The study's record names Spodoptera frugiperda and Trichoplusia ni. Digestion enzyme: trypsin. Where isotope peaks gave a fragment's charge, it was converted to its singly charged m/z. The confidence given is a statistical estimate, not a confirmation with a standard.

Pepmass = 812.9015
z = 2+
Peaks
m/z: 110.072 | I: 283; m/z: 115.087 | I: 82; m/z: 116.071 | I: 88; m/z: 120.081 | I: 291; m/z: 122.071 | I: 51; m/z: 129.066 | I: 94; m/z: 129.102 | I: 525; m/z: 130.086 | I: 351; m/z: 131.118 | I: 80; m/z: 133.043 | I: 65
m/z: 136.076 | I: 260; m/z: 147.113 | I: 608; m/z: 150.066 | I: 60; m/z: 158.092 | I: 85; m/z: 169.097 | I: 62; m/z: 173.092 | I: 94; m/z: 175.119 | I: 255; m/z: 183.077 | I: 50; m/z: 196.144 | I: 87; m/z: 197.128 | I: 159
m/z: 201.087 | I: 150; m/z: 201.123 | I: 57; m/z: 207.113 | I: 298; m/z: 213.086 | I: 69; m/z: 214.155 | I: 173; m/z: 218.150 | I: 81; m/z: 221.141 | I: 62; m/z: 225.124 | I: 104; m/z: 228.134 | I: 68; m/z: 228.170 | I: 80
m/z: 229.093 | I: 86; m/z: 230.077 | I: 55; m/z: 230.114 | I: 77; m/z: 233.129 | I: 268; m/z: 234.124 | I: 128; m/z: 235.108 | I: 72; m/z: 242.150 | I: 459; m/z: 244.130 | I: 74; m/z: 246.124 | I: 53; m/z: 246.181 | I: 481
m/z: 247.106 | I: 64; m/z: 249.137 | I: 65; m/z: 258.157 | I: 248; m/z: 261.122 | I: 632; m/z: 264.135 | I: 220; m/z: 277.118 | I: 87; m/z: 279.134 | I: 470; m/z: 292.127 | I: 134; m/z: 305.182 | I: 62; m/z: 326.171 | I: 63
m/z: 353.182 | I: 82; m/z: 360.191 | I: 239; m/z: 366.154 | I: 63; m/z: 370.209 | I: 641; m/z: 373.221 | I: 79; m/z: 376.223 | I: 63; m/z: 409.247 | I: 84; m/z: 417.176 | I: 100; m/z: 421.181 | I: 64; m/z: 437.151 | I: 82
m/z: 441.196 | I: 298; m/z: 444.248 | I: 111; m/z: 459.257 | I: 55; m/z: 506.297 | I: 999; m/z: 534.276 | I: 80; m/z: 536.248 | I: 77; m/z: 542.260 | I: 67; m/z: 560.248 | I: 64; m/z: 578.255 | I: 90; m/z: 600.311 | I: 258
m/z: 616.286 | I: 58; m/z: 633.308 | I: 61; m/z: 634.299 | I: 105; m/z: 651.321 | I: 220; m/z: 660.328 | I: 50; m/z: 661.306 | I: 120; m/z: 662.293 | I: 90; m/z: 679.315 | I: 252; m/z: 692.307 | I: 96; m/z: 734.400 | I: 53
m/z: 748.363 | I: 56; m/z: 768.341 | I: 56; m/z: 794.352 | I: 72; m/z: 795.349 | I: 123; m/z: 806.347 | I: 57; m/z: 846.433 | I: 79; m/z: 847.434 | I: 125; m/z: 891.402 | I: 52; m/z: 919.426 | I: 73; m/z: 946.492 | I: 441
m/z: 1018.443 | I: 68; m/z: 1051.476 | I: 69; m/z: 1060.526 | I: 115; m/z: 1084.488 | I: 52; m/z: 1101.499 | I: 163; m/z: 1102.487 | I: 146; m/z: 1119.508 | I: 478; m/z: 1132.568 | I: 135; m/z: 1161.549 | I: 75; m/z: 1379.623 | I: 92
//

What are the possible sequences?
EALNNHPDLDPYVK
Match confidence: confident

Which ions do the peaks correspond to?
110.072 immonium H | 129.102 y1-H2O | 130.086 y1-NH3 | 136.076 immonium Y | 147.113 y1 | 173.092 a2 | 183.077 b2-H2O | 201.087 b2 | 228.170 y2-H2O | 246.181 y2 | 326.171 int PDL | 360.191 int PYV | 366.154 int NNH | 409.247 y3 | 441.196 int PDLD | 506.297 y4 | 542.260 b5 | 651.321 a6 | 661.306 b6-H2O | 662.293 b6-NH3 | 679.315 b6 | 891.402 b8 | 946.492 y8 | 1101.499 b10-H2O | 1102.487 b10-NH3 | 1119.508 b10 | 1379.623 b12

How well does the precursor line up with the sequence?
Calculated m/z: 812.9019; error: -0.5 ppm.

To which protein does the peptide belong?
Biogenesis of lysosome-related organelles complex 1 subunit 7 (LOC118265805, A0A9R0EHY4, Spodoptera frugiperda), residues 72 to 85 (shared; other genes: 3).